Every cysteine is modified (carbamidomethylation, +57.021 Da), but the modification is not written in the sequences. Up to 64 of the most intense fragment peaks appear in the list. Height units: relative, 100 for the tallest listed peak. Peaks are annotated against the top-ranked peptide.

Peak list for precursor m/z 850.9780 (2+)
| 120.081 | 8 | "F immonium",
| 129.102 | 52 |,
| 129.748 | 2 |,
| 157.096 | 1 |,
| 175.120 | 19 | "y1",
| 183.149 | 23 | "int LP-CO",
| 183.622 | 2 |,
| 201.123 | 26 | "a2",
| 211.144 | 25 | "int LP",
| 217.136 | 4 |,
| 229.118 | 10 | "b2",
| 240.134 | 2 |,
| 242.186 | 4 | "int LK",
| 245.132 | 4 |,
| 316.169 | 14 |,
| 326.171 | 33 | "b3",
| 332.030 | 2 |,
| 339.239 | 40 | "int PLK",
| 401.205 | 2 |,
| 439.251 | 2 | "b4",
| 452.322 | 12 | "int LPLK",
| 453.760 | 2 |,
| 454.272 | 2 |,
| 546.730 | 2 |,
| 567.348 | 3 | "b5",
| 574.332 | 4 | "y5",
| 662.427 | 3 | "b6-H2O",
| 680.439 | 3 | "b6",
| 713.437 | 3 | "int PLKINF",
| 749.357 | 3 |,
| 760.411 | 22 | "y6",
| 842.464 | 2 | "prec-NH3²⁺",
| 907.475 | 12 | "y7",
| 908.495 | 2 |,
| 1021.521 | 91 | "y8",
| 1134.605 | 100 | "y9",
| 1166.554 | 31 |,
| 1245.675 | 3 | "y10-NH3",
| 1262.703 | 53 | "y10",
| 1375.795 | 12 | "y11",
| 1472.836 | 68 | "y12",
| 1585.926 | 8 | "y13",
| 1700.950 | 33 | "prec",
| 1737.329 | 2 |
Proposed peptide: DLPLKINFWNTALR (prob. 99%)
Molecular formula: C80H125N21O20 | Precursor error: +0.3 ppm | Share of listed intensity explained: 83% | Cleavages seen: 10 of 13 | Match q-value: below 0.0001 | Source protein: Proline--tRNA ligase (proS, A0A060HMU1) | Residues: 137-150 | Neutral mass: 1699.941 Da | Order not shown by the fragments: N10-L13

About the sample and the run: Source species: Nitrososphaera viennensis EN76. Sample conditions: strain: EN76; material: cells; treatment: copper limitation (TETA chelator); time: 13 days; extract: TRIzol protein extract. The peptides come from proteins digested with trypsin. Source instrument: Q Exactive Plus. Fragment peaks have been charge-reduced to 1+ wherever their charge could be determined.